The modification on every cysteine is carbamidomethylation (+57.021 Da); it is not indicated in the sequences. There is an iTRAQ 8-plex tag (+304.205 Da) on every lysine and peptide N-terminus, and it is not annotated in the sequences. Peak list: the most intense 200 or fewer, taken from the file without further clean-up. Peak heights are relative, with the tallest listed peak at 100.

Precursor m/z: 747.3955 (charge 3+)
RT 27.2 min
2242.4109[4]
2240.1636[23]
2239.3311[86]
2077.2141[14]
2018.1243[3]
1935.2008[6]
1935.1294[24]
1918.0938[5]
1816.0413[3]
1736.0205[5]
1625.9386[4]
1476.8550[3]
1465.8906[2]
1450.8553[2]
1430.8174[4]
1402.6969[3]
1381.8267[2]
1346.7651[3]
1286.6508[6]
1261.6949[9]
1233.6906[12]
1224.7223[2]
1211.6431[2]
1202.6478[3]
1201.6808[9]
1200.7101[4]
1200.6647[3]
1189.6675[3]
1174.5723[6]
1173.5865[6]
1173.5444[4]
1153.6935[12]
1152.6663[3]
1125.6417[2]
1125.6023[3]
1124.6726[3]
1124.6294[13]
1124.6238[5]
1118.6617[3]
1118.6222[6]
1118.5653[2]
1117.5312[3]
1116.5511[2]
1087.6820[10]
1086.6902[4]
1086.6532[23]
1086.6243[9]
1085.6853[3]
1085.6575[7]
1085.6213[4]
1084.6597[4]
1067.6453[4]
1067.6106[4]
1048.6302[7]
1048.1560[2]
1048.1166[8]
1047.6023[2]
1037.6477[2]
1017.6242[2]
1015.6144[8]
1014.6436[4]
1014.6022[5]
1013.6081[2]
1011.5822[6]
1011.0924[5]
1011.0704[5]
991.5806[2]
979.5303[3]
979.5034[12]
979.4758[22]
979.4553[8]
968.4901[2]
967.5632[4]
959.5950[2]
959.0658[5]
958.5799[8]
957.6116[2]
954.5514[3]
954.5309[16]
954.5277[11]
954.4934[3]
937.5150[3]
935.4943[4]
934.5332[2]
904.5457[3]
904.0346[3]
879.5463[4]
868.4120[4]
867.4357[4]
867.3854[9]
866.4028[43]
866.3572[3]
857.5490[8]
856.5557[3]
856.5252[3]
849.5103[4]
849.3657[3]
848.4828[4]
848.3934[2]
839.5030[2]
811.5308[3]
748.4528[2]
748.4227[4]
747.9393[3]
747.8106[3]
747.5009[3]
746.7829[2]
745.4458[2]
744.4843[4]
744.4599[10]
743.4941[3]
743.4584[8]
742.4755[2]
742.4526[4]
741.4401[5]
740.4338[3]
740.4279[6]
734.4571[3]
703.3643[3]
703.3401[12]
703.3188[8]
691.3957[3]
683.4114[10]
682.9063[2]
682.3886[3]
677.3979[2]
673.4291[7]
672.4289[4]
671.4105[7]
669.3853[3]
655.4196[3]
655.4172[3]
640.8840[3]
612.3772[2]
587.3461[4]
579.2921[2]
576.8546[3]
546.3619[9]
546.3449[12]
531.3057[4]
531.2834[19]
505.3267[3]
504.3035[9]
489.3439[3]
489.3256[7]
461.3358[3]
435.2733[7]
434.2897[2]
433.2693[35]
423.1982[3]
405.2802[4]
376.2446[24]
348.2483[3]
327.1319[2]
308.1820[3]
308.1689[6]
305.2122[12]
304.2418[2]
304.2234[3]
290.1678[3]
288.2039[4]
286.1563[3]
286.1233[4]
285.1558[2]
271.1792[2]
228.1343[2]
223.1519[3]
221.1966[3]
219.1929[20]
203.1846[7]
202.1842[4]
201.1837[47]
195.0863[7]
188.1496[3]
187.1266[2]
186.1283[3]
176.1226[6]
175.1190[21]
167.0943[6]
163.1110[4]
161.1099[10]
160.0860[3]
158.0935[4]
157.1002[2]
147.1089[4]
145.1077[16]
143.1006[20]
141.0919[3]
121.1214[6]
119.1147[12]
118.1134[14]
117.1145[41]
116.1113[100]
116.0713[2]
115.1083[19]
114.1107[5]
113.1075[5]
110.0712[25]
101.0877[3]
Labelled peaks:
  116.1113 reporter ion
  866.4028 y7
  117.1145 reporter ion
  110.0712 immonium H
  376.2446 b1
  2240.1636 precursor
  979.4758 y8
  175.1190 y1
  531.2834 y4
  115.1083 reporter ion
  954.5309 b7
  118.1134 reporter ion
  1124.6294 b9
  119.1147 reporter ion
  703.3401 y6
  305.2122 tag ion
  1233.6906 a10
  683.4114 b4
  1261.6949 b10
  546.3619 b3
  489.3256 b2
  740.4279 b5
  121.1214 reporter ion
  1286.6508 y11
  176.1226 y1 13C
  308.1689 internal LGH
  113.1075 reporter ion
  114.1107 reporter ion
  1173.5444 y10
  1067.6106 b8
  867.4357 y16-H2O++
  158.0935 y1-NH3
  423.1982 internal DLGH
  655.4172 a4
  461.3358 a2
  348.2483 a1
  849.3657 y7-NH3
  839.5030 b6
  1116.5511 y9
  1125.6417 b9 13C
  848.3934 y7-H2O
Best candidate: ALGHGVDLGHIYGDNLER (99%)
Chemical formula: C91[13C]7H154N29[15N]O30
Theoretical neutral mass: 2239.1652 Da
Explained intensity: 37%
Bonds covered: 14 of 17
Protein's organism: Mus musculus
Observed mass: 2239.165 Da
Order taken from the database: G13-D14, N15-E17

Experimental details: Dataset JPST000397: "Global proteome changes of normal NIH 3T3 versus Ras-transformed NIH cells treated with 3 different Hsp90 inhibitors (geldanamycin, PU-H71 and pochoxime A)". Sample organism: Mus musculus. Conditions of this sample: material: cultured fibroblast cells; time: 24 h treatment; medium: DMEM with 10% fetal bovine serum; mixed in run: normal NIH-3T3 and Ras-transformed NIH-3T3 cells treated with vehicle (DMSO), geldanamycin, PU-H71 or pochoxime A. The protease used was trypsin. Analysis was carried out on TripleTOF 5600.